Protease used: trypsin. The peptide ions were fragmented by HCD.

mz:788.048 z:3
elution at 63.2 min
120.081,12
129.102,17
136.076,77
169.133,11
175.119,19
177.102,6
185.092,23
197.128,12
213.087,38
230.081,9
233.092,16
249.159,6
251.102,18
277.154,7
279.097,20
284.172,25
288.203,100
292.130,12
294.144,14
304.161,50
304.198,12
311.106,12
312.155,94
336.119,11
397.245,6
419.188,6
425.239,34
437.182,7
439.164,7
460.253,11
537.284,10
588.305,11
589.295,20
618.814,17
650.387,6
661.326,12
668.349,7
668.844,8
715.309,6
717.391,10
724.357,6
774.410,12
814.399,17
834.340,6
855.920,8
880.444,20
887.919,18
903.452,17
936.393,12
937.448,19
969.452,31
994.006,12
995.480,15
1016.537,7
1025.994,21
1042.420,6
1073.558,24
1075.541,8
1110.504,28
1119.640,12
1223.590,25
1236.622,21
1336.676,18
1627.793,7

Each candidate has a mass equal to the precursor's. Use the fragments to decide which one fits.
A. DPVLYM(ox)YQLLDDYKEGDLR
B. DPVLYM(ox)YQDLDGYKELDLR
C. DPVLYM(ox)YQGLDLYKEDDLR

A
b and y ions that find a matching peak: 20 for A, 14 for B and 14 for C.

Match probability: 0.99
Peak annotations: 136.076 (imm(Y)), 169.133 (int PV-CO), 175.119 (y1), 185.092 (a2), 197.128 (int PV), 213.087 (b2), 249.159 (int LY-CO), 251.102 (int DY-CO), 277.154 (int LY), 279.097 (int DY), 288.203 (y2), 292.130 (int YQ), 294.144 (b3-H2O), 311.106 (int YM(ox)), 312.155 (b3), 397.245 (a4), 425.239 (b4), 439.164 (int M(ox)YQ), 460.253 (y4), 588.305 (b5), 589.295 (y5), 668.844 (y11 2+), 717.391 (y6), 724.357 (y12-NH3 2+), 814.399 (y13 2+), 855.920 (y14-CH4SO 2+), 880.444 (y7), 887.919 (y14 2+), 937.448 (y15-CH4SO 2+), 969.452 (y15 2+), 995.480 (y8), 1025.994 (y16 2+), 1075.541 (b9-CH4SO), 1110.504 (y9), 1223.590 (y10), 1336.676 (y11), 1627.793 (y13)